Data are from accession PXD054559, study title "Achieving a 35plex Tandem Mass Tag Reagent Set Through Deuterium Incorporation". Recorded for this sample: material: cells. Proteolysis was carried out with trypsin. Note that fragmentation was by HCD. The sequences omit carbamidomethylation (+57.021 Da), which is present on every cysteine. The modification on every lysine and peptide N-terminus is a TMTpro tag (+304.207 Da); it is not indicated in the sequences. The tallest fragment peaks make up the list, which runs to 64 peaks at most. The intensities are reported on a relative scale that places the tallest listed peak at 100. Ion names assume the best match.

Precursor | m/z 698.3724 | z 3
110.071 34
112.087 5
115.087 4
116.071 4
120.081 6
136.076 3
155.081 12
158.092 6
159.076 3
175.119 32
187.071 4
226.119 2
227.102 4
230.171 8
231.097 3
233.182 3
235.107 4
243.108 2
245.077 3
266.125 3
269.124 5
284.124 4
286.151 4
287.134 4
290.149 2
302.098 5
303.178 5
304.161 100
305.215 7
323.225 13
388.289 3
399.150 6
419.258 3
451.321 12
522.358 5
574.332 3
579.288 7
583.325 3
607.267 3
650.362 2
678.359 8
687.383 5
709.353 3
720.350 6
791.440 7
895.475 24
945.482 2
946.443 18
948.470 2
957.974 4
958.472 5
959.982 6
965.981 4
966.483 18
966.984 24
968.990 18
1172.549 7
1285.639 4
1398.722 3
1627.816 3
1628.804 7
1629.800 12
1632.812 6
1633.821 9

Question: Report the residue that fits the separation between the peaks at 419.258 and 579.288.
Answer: gap=160.030; residue=cysteine (C) with carbamidomethylation; residue mass=160.031

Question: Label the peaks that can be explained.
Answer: 175.119 -> y1, 304.161 -> y2, 607.267 -> y5, 720.350 -> y6, 946.443 -> y8, 419.258 -> b1, 579.288 -> b2, 678.359 -> b3, 791.440 -> b4, 574.332 -> b7++, 687.383 -> b9++, 895.475 -> b13++, 158.092 -> y1-NH3, 286.151 -> y2-H2O, 287.134 -> y2-NH3, 1172.549 -> y10-NH3, 1285.639 -> y11-NH3, 1398.722 -> y12-NH3, 650.362 -> a3, 227.102 -> int(PE), 245.077 -> int(DE), 112.087 -> imm(R-NH3), 305.215 -> cleaved tag

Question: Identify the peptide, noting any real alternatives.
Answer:
#1 NCVLLSRPEISTDER | 99%

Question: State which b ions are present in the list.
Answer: b1, b2, b3, b4, b7, b9 and b13.